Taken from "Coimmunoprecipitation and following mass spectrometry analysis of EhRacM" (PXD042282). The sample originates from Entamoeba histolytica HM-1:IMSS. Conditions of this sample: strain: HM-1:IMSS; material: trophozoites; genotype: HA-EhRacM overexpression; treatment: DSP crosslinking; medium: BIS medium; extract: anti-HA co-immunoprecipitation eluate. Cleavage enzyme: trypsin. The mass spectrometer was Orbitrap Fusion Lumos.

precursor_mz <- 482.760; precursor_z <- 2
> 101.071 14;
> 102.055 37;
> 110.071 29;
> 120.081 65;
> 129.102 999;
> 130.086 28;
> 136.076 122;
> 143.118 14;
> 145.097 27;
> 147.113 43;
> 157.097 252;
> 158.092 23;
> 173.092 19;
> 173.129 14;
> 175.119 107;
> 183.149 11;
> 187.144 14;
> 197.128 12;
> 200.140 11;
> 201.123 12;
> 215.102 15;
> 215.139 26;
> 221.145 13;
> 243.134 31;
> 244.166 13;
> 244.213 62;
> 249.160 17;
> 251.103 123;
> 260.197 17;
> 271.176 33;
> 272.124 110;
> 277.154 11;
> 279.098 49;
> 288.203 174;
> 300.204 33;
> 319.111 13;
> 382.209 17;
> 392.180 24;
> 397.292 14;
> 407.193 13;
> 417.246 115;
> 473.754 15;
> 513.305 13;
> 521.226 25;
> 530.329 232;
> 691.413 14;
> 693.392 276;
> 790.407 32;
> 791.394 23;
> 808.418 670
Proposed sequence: GVDYLEIR [0.99]
PTMs: none
Chemical formula: C43H69N11O14
Order taken from the database: G1-V2
Labelled peaks:
  102.055 Imm-E
  129.102 a2+
  136.076 Imm-Y
  157.097 b2+
  158.092 y1-NH3+
  175.119 y1+
  215.102 int VD
  215.139 int LE-CO
  243.134 int LE
  249.160 int YL-CO
  251.103 int DY-CO
  271.176 y2-NH3+
  272.124 b3+
  277.154 int YL
  279.098 int DY
  288.203 y2+
  392.180 int DYL
  417.246 y3+
  473.754 parent-H2O++
  513.305 y4-NH3+
  521.226 int DYLE
  530.329 y4+
  693.392 y5+
  791.394 y6-NH3+
  808.418 y6+